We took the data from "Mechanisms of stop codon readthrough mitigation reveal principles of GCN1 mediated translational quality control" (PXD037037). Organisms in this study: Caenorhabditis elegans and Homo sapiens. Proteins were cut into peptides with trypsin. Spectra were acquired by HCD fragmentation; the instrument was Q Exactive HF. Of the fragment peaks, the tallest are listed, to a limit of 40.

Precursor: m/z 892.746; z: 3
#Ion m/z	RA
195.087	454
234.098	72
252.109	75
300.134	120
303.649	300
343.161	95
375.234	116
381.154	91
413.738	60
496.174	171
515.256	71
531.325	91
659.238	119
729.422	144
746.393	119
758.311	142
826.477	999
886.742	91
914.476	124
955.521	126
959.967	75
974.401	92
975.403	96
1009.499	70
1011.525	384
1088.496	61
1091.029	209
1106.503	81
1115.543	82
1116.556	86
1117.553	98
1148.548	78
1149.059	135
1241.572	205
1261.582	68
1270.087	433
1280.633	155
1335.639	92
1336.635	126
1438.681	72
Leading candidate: not identified